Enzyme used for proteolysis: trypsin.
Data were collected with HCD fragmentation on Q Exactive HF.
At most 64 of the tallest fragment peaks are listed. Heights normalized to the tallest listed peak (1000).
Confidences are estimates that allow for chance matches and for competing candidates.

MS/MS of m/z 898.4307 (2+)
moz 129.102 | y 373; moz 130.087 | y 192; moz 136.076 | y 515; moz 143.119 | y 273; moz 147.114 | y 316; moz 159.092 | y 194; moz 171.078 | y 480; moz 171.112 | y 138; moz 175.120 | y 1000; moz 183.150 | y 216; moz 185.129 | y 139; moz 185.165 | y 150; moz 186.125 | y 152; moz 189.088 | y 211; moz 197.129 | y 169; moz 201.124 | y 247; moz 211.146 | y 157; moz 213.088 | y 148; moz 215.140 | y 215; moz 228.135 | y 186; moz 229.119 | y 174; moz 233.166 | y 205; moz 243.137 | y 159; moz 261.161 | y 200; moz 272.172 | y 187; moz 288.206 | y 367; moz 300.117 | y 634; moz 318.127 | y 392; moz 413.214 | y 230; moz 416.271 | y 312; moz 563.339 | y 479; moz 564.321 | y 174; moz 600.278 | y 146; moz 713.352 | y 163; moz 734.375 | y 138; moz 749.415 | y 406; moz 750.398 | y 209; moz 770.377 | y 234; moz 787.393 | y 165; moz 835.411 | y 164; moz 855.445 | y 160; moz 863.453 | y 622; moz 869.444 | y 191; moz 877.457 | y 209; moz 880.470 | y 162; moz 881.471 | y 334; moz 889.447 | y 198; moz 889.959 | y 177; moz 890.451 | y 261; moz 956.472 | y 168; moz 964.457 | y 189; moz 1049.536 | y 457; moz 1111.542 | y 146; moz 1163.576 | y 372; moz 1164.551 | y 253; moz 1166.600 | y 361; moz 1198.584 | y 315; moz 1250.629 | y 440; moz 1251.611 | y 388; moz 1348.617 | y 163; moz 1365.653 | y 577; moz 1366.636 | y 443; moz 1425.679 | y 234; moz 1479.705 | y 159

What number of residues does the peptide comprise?
Peptide length = 14 residues.

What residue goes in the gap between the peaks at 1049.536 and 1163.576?
It works out to 114.040, which fits asparagine (N) (residue mass 114.043).

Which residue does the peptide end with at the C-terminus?
Arginine (R).

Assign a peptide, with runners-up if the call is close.
STELDSNWNWFQLR - confident, 99%

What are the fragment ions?
imm. W (159.092), b(2)-H2O+ (171.078), y(1)+ (175.120), b(2)+ (189.088), y(2)+ (288.206), b(3)-H2O+ (300.117), b(3)+ (318.127), b(4)-H2O+ (413.214), y(3)+ (416.271), y(4)+ (563.339), y(5)+ (749.415), y(6)+ (863.453), y(7)+ (1049.536), y(8)+ (1163.576), y(9)+ (1250.629), y(10)-NH3+ (1348.617), y(10)+ (1365.653)

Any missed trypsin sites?
Zero missed sites.

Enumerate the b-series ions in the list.
b2 and b3.